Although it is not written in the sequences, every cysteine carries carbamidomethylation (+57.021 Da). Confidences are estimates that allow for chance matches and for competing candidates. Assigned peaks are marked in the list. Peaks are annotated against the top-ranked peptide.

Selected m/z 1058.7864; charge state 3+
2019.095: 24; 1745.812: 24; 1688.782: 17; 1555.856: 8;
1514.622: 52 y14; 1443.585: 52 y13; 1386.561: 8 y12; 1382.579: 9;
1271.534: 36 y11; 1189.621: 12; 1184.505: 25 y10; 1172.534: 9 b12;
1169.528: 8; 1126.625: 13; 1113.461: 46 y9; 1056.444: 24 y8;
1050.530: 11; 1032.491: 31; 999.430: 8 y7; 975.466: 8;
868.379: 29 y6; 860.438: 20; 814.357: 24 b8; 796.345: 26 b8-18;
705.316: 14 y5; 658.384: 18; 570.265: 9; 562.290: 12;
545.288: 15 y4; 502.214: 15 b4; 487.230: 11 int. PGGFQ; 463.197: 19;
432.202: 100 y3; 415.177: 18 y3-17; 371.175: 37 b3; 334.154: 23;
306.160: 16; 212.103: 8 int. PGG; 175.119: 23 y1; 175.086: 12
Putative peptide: PICMPGGTPGGFQTCVAGDSAGGMYCIPCR
How sure: confident, 99%
Mods: only the fixed ones
Formula: C131H204N38O42S6
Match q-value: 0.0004
Protein match: Uncharacterized protein (g.10004, A0A1B6F503)
Position in protein: 73-102
Neutral mass: 3173.337 Da

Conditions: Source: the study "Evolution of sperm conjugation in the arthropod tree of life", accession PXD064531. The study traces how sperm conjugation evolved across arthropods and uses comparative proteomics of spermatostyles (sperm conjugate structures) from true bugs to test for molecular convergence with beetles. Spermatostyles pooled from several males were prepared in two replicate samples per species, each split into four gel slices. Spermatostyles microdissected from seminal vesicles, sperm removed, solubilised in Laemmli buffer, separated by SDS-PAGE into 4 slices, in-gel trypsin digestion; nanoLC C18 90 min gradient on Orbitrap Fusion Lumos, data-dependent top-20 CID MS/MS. Conditions of this sample: organism: Cuerna striata; material: spermatostyles (pooled from several males); extract: SDS-PAGE gel slice, in-gel tryptic digest; fraction: gel slice 3. Protein digestion was performed with trypsin. The experiment used Orbitrap Fusion Lumos as its mass spectrometer.